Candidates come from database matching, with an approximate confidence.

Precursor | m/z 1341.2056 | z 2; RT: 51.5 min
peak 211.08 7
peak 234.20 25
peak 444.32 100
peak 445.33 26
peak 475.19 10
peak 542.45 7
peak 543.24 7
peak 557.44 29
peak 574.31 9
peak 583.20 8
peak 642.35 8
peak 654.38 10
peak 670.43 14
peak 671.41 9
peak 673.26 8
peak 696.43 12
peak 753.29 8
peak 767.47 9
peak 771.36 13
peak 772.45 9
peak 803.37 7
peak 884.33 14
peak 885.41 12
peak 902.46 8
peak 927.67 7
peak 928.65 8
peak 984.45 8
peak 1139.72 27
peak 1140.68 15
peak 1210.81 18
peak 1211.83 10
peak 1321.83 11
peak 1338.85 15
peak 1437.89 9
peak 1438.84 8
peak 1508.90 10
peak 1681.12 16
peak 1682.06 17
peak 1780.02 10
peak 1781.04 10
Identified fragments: 234.20 is y_2 +SK, 444.32 is y_4 +PI, 557.44 is y_5 +I, 927.67 is y_9, 1139.72 is y_11 +PD, 1210.81 is y_12 +A, 1338.85 is y_13 +Q, 1437.89 is y_14 +V, 1508.90 is y_15 +A, 1681.12 is y_17 +GD, 1780.02 is y_18 +V, 475.19 is b_4, 574.31 is b_5 +V, 902.46 is b_8 +NTI, 1321.83 is y_13-NH3, 803.37 is y_16-H2O^2, 771.36 is b_7-H2O, 884.33 is b_8-H2O, 984.45 is b_9-NH3, 670.43 is y_6 or b_6-H2O, 445.33 is y_4 13C, 1140.68 is y_11 13C, 1211.83 is y_12 13C, 1438.84 is y_14 13C, 1682.06 is y_17 13C, 1781.04 is y_18 13C
Suggested sequence: EMVDVNTIVGDAVQAPDGTVIIPISK
Estimated confidence: 0.99
Bond coverage: 13 of 25
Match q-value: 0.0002
Protein match: Sporulation protein YtfJ (Ccel_1744, B8I2V2)
Position in protein: 19-44
Neutral mass: 2680.397 Da
Residues whose order the peaks leave open: E1-D4, N6-I8, G10-D11, P16-D17, G18-I21, P23-I24, S25-K26

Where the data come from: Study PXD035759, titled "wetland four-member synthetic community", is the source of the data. Cell pellets lysed in SDS/DTT buffer at 60 °C, TCA/acetone precipitation, filter-aided sample preparation with Trypsin/LysC digestion; 2D-LC-MS/MS, label-free, on an Orbitrap instrument. The sample: organism: Ruminiclostridium cellulolyticum + Desulfovibrio vulgaris + Methanospirillum hungatei + Methanosaeta concilii; strain: H10 + Hildenborough + JF-1 + GP6; material: cells (quad-culture cell pellet); medium: modified VM medium with 10 g/L cellulose. The protein sample was treated with trypsin for digestion. Tandem mass spectra were obtained on LTQ Orbitrap Elite by means of HCD fragmentation. Fragment tolerance: 0.5 m/z.